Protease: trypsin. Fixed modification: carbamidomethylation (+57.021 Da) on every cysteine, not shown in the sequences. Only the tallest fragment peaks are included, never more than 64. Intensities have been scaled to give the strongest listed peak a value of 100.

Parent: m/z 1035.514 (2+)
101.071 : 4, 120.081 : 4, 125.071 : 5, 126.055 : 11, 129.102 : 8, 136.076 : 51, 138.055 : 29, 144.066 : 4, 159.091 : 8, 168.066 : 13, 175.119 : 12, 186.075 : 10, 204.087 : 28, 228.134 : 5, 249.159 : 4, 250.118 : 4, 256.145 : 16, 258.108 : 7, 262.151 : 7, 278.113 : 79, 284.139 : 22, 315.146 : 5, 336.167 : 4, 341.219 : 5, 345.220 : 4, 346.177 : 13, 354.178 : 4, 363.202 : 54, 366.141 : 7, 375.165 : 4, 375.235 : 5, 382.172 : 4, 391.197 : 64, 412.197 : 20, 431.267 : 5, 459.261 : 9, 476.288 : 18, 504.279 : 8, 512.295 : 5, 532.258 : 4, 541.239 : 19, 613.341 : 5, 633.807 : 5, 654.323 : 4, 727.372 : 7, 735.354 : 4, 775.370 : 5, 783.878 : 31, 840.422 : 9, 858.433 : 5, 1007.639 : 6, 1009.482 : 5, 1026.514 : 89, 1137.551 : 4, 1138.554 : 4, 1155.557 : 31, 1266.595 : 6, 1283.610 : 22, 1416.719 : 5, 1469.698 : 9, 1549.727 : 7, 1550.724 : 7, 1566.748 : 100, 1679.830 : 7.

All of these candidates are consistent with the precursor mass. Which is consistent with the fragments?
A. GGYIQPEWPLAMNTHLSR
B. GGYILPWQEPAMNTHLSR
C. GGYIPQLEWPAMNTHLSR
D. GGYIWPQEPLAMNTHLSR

Final answer: B, GGYILPWQEPAMNTHLSR.

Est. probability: 99%
Fragment assignments:
m/z 175.119: y1
m/z 262.151: y2
m/z 375.235: y3
m/z 512.295: y4
m/z 613.341: y5
m/z 858.433: y7
m/z 1026.514: y9
m/z 1155.557: y10
m/z 1283.610: y11
m/z 1469.698: y12
m/z 735.354: y12++
m/z 1566.748: y13
m/z 783.878: y13++
m/z 1679.830: y14
m/z 840.422: y14++
m/z 278.113: b3
m/z 391.197: b4
m/z 504.279: b5
m/z 1009.482: y9-NH3
m/z 1137.551: y10-H2O
m/z 1266.595: y11-NH3
m/z 1549.727: y13-NH3
m/z 775.370: y13-NH3++
m/z 250.118: a3
m/z 363.202: a4
m/z 476.288: a5
m/z 256.145: internal PW-CO
m/z 258.108: internal QE
m/z 284.139: internal PW
m/z 315.146: internal WQ
m/z 412.197: internal PWQ
m/z 541.239: internal PWQE
m/z 101.071: immonium Q
m/z 136.076: immonium Y
m/z 159.091: immonium W
m/z 1138.554: y10-H2O M+1
m/z 1550.724: y13-NH3 M+1